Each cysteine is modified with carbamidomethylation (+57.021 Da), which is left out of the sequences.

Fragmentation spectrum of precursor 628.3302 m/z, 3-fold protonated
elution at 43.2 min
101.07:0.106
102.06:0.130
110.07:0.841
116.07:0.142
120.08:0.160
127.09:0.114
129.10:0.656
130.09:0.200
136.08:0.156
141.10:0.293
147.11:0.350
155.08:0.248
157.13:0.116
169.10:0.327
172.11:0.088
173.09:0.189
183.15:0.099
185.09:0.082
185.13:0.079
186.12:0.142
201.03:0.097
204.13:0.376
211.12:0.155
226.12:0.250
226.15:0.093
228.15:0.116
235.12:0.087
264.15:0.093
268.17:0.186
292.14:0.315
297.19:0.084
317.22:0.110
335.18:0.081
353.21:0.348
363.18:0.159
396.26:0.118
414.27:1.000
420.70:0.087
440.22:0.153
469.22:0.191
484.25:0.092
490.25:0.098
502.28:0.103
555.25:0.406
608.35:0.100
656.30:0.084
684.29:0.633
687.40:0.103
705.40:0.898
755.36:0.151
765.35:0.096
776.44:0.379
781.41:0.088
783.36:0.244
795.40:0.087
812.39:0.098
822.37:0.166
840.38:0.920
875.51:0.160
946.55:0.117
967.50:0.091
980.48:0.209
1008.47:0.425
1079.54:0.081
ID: ARPDDEVGPAVAPGHPLGK [99%]
Chemical formula: C82H131N25O26 | Explained intensity: 84% | Cleavages seen: 15 of 18 | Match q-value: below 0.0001 | Species: Mus musculus | Measured neutral mass: 1881.969 Da
Peaks accounted for:
Imm-E	102.06
Imm-H	110.07
int(GP-CO)	127.09
y1-H2O+	129.10
y1-NH3+	130.09
int(PA-CO)	141.10
y1+	147.11
int(GP)	155.08
int(PA)	169.10
y2-H2O+	186.12
y2+	204.13
b2-NH3+	211.12
int(GPA)	226.12
b2+	228.15
int(HP)	235.12
int(PAV)	268.17
int(PGH)	292.14
y3+	317.22
y7++	353.21
int(APGH)	363.18
y4-H2O+	396.26
y4+	414.27
b8++	420.70
b4+	440.22
b9++	469.22
int(PGHPL)	502.28
b5+	555.25
y6+	608.35
a6+	656.30
b6+	684.29
y7+	705.40
a7+	755.36
b7-H2O+	765.35
y8+	776.44
b7+	783.36
a8+	812.39
b8-H2O+	822.37
b8+	840.38
y9+	875.51
y10+	946.55
a10+	980.48
b10+	1008.47

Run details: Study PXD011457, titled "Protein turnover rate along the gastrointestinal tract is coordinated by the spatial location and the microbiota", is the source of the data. Sample from Mus musculus. Sample conditions: fraction: SAX fraction pH 11. The protein sample was treated with trypsin for digestion. Fragmentation was carried out by HCD.